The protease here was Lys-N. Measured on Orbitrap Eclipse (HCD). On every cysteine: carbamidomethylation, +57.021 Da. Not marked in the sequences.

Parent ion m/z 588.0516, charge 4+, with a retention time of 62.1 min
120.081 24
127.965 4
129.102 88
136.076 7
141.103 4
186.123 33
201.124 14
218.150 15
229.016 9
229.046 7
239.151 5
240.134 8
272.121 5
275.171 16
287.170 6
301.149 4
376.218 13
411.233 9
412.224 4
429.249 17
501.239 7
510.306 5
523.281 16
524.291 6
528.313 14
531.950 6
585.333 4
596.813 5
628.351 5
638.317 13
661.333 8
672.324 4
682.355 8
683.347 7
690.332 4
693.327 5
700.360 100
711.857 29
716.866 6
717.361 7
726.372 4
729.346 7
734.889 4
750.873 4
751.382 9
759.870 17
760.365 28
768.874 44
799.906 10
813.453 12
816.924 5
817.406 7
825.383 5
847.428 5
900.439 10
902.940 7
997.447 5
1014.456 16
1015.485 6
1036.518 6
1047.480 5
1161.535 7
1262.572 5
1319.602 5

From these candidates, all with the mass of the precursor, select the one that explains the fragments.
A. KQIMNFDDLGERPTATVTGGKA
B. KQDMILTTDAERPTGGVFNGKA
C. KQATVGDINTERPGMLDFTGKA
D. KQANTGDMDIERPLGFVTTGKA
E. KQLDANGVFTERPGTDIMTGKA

The answer is C. The matched b and y ions number 2 for A, 3 for B, 16 for C, 3 for D and 4 for E.

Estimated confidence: confident
Peak identities: y2 218.150, y3 275.171, y4 376.218, y5 523.281, y6 638.317, y10 1036.518, y11(2+) 596.813, y12(2+) 661.333, y13(2+) 711.857, y14(2+) 768.874, b4 429.249, b5 528.313, b6 585.333, b7 700.360, b8 813.453, b15(2+) 799.906, y2-17 201.124, y14-18(2+) 759.870, y14-17(2+) 760.365, y17-17(2+) 902.940, b2-18 239.151, b2-17 240.134, b2-18(2+) 120.081, b4-18 411.233, b4-17 412.224, b5-18 510.306, b7-18 682.355, b7-17 683.347, b16-18(2+) 847.428, internal GK 186.123, internal TGK 287.170, internal QAT 301.149, internal NTER 501.239